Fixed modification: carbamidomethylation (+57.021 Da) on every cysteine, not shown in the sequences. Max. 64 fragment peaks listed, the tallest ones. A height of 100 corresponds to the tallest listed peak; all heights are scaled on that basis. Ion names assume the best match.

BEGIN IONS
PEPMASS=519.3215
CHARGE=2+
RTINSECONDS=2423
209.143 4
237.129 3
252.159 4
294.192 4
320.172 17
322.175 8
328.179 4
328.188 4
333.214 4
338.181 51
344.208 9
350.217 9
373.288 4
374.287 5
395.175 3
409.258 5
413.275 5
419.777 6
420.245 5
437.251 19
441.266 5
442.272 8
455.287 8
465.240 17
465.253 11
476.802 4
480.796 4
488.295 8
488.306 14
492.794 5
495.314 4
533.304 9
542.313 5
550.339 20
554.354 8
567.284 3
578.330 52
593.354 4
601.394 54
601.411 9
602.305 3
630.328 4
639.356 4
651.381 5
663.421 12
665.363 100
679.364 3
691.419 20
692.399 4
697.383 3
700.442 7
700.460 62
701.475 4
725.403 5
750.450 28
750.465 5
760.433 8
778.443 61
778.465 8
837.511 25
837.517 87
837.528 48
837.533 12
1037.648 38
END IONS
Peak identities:
- y3 +LIK, 373.288
- y4 +D, 488.306
- y5 +I, 601.394
- y6 +V, 700.460
- y7 +H, 837.517
- b3 +SLH, 338.181
- b4 +V, 437.251
- b5 +I, 550.339
- b6 +D, 665.363
- b7 +L, 778.443
- b3-H2O, 320.172
- b7-H2O, 760.433
- a4, 409.258
- a7, 750.450
- internal VID, 328.188
- internal LHV, 350.217
- internal IDLI, 455.287
Shortlist:
#1 SLHVIDLIK 0.99
Molecular formula: C48H84N12O13; Calculated mass: 1036.6281 Da; Precursor mass error: +0.4 ppm; Explained intensity: 56%; Backbone bonds with an ion: 6 of 8; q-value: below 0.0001; Precursor neutral mass: 1036.628 Da; Order taken from the database: S1-L2, I8-K9

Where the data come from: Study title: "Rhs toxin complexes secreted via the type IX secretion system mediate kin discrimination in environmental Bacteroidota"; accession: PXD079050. This one is from Chryseobacterium nematophagum. Experimental condition: material: culture supernatant (secreted proteins); genotype: wild type; time: overnight culture; extract: TCA precipitation. Digestion enzyme: trypsin. MS/MS acquired on timsTOF HT.